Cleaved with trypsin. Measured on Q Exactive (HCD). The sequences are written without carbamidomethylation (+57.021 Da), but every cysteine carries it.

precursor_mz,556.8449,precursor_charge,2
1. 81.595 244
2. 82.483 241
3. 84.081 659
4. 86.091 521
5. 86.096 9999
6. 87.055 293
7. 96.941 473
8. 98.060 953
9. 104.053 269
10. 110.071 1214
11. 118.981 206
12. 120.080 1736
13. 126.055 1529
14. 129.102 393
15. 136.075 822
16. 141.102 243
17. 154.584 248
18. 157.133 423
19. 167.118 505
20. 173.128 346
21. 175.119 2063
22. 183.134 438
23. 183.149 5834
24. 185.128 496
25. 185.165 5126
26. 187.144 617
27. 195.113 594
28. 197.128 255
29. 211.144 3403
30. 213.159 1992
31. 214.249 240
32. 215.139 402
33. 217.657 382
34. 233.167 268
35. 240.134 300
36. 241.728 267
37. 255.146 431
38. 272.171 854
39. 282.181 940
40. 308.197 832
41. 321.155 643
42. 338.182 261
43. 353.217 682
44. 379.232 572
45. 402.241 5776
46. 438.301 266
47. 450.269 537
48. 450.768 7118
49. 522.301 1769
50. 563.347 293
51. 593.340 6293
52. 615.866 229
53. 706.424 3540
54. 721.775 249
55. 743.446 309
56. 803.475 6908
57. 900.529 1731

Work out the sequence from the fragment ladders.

A neutral mass of 1111.675 Da follows from the precursor at m/z 556.8449 with charge 2+.

y series (read from the C-terminus; start 19.018, water plus a proton):
y1 175.119: +156.101 = R
y2 338.182: +163.063 = Y
y4 522.301: +184.119 = a gap, perhaps A + L/I
y5 593.340: +71.039 = A
y6 706.424: +113.084 = L/I
y7 803.475: +97.051 = P
y8 900.529: +97.054 = P
How far from the last y ion to MH+? 212.15 = a gap, perhaps L/I + V

Combined: (212.15 Da)PPLA(184.119 Da)YR. These steps give only the mass of each gap. Any L could be I.

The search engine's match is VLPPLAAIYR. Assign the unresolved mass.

- VL: calculated 212.152, observed 212.15
- AI: calculated 184.121, observed 184.119
Its calculated mass is 1111.675 Da, and the precursor gives 1111.675.

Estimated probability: 99%
Annotation:
175.119,y1 +R
338.182,y2 +Y
522.301,y4 +AI
593.340,y5 +A
706.424,y6 +L
803.475,y7 +P
402.241,y7++
900.529,y8 +P
450.768,y8++
213.159,b2 +VL
321.155,y2-NH3
185.165,a2
157.133,internal-LA-CO
167.118,internal-PP-CO
183.149,internal-LP-CO
185.128,internal-LA
195.113,internal-PP
211.144,internal-LP
282.181,internal-PLA
308.197,internal-LPP
353.217,internal-PLAA
379.232,internal-PPLA
450.269,internal-PPLAA
86.096,imm L/I
136.075,imm Y